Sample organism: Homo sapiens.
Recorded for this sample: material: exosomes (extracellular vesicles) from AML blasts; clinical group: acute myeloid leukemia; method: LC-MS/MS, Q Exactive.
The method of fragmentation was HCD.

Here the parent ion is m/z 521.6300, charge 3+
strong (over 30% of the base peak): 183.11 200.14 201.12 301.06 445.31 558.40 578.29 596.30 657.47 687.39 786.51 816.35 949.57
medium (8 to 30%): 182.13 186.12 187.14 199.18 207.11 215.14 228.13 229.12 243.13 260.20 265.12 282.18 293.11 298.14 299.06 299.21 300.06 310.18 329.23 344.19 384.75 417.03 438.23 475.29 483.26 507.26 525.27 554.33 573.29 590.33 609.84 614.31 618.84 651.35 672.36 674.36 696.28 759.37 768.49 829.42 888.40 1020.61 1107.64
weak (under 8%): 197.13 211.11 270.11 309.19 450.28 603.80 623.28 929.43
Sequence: QVVESAYEVIKLKG
Confidence in the match: very high
Also possible: none close
Modified residues: none
Formula: C71H119N17O22
Error: -2.2 ppm
Intensity explained: 60%
Matched peaks: y2-H2O = 186.12, a2 = 200.14, internal VE-CO = 201.12, b2-NH3 = 211.11, b2 = 228.13, internal VE = 229.12, internal YE-CO = 265.12, internal YE = 293.11, a3 = 299.21, b3-H2O = 309.19, b3-NH3 = 310.18, y6++ = 329.23, y7-H2O++ = 384.75, b4-H2O = 438.23, y4 = 445.31, y8++ = 475.29, b5-H2O = 525.27, y10++ = 554.33, y5 = 558.40, b6-H2O = 596.30, y11-H2O++ = 609.84, b6 = 614.31, y11++ = 618.84, y6 = 657.47, b7-H2O = 759.37, y7-H2O = 768.49, y7 = 786.51, b8-H2O = 888.40, y8 = 949.57, y9 = 1020.61, y10 = 1107.64